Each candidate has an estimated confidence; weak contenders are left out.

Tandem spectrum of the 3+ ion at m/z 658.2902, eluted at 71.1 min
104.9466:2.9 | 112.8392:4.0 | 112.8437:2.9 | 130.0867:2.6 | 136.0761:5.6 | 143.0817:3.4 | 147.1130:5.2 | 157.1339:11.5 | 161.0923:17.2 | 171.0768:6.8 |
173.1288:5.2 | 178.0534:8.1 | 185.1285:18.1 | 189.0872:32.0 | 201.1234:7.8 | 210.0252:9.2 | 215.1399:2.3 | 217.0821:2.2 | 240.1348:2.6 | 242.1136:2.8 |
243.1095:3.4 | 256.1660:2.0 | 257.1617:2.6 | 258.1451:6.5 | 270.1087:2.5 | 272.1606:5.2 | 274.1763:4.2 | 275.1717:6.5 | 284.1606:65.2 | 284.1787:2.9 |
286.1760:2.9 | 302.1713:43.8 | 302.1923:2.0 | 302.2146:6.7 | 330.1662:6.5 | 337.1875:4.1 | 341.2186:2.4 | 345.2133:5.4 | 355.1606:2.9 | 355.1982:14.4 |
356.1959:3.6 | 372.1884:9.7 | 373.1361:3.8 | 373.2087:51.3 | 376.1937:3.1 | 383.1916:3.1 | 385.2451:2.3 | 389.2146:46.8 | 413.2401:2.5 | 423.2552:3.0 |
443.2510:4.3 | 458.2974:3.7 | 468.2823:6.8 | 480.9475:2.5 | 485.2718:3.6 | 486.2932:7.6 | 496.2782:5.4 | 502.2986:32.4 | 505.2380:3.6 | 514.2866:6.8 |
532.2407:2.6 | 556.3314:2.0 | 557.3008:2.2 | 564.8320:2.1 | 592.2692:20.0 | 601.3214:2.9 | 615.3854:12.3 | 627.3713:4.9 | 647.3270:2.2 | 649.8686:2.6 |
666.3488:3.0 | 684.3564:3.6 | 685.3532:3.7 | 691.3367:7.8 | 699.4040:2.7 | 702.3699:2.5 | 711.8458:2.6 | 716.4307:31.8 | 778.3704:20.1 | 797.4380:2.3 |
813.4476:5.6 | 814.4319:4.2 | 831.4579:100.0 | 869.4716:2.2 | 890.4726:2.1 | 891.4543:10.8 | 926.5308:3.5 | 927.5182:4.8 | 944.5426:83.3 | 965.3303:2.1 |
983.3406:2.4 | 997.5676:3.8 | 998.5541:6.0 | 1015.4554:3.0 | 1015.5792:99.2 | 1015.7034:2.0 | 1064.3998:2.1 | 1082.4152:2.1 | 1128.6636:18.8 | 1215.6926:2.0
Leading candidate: DSSTC[Carbamidomethyl]PGDYVLSVSENSR [fairly confident]
Monoisotopic mass: 1971.8480 Da | Mass error: +0.4 ppm | Bond coverage: 8 of 17 | Protein: Crk-like protein (CRKL, P46109) | Organism: Homo sapiens | Measured neutral mass: 1971.849 Da | Order not fixed by the main ion series: D1-C5, P6-Y9, N16-R18
Identified fragments:
778.3704,y7
592.2692,y5
891.4543,y8
691.3367,y6
136.0761,imm Y
373.1361,b4-H2O
505.2380,y4
376.1937,y3
711.8458,y13²⁺
983.3406,b9
1064.3998,b10-H2O
965.3303,b9-H2O
1082.4152,b10
Likely interfering peptide: TSIAIDTIINQK, 2+, precursor 658.87. Ions: y1 147.1130, b2 189.0872, y2 275.1717, b3 302.1713, b4 373.2087, y3 389.2146, b5 486.2932, y4 502.2986, b6 601.3214, y5 615.3854, b7 702.3699, y6 716.4307, y7 831.4579, y8 944.5426, y9 1015.5792, y10 1128.6636, y11 1215.6926

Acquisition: Organism: Homo sapiens. Sample conditions: strain: NB4; material: cells; extract: neutravidin pulldown of biotinylated proteins; method: BioID, label-free DDA, Q Exactive HF-X. Proteins were subjected to digestion with trypsin. Fragmentation by HCD.